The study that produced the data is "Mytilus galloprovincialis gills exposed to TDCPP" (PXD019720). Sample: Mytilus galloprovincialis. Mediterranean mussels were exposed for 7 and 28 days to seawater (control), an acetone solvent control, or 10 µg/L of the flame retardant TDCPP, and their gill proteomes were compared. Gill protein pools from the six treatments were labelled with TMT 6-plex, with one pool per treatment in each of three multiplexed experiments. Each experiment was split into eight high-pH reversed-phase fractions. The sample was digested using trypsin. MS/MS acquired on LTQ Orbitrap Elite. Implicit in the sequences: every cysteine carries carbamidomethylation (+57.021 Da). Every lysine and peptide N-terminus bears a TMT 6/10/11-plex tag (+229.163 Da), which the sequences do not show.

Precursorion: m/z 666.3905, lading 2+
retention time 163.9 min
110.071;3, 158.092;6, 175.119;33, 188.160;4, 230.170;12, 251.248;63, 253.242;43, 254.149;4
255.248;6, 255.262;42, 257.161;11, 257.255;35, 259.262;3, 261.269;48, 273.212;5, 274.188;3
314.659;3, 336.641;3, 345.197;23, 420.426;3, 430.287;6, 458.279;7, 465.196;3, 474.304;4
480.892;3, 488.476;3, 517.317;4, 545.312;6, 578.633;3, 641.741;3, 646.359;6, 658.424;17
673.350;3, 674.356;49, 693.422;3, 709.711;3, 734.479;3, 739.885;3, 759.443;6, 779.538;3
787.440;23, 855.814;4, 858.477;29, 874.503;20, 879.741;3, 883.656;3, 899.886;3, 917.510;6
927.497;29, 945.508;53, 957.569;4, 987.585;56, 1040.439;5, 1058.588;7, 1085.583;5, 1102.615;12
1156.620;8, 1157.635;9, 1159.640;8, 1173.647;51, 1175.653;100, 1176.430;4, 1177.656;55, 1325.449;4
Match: DLSELASIVR (very strong)
Modified residues: only the fixed ones; Elemental formula: C55[13C]4H103N14[15N]O19; Monoisotopic mass: 1330.7659 Da; Precursor mass error: +0.4 ppm; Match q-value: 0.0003
What each peak is:
110.071;3 "unassigned", 158.092;6 "y1-NH3+", 175.119;33 "y1+", 188.160;4 "unassigned", 230.170;12 "whole tag", 251.248;63 "unassigned", 253.242;43 "unassigned", 254.149;4 "unassigned"
255.248;6 "unassigned", 255.262;42 "unassigned", 257.161;11 "y2-NH3+", 257.255;35 "unassigned", 259.262;3 "unassigned", 261.269;48 "unassigned", 273.212;5 "unassigned", 274.188;3 "y2+"
314.659;3 "unassigned", 336.641;3 "unassigned", 345.197;23 "b1+", 420.426;3 "unassigned", 430.287;6 "a2+", 458.279;7 "b2+", 465.196;3 "unassigned", 474.304;4 "y4+"
480.892;3 "unassigned", 488.476;3 "unassigned", 517.317;4 "a3+", 545.312;6 "b3+", 578.633;3 "unassigned", 641.741;3 "unassigned", 646.359;6 "a4+", 658.424;17 "y6+"
673.350;3 "unassigned", 674.356;49 "b4+", 693.422;3 "unassigned", 709.711;3 "unassigned", 734.479;3 "unassigned", 739.885;3 "unassigned", 759.443;6 "a5+", 779.538;3 "unassigned"
787.440;23 "b5+", 855.814;4 "unassigned", 858.477;29 "b6+", 874.503;20 "y8+", 879.741;3 "unassigned", 883.656;3 "unassigned", 899.886;3 "unassigned", 917.510;6 "a7+"
927.497;29 "b7-H2O+", 945.508;53 "b7+", 957.569;4 "unassigned", 987.585;56 "y9+", 1040.439;5 "unassigned", 1058.588;7 "b8+", 1085.583;5 "unassigned", 1102.615;12 "unassigned"
1156.620;8 "unassigned", 1157.635;9 "unassigned", 1159.640;8 "unassigned", 1173.647;51 "unassigned", 1175.653;100 "unassigned", 1176.430;4 "unassigned", 1177.656;55 "unassigned", 1325.449;4 "unassigned"